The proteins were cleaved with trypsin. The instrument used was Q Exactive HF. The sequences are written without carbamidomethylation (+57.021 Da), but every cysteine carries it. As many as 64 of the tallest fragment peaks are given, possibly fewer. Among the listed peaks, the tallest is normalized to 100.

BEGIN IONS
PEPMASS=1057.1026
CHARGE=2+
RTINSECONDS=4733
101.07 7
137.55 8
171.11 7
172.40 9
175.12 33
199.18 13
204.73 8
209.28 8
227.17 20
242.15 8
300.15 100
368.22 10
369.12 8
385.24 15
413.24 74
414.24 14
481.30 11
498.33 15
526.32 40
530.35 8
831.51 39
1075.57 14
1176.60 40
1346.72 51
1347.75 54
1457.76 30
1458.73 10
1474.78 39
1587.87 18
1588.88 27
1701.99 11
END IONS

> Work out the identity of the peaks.
101.07 imm(Q)
171.11 b2
175.12 y1
199.18 internal IL-CO
227.17 internal IL
300.15 b3
385.24 a4
413.24 b4
498.33 a5
526.32 b5
831.51 y7
1075.57 y9
1346.72 y12
1457.76 y13-NH3
1474.78 y13
1587.87 y14
1588.88 y14 isotope

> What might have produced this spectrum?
{"IGEILIQGLTEDMVTVLIR": "confident"}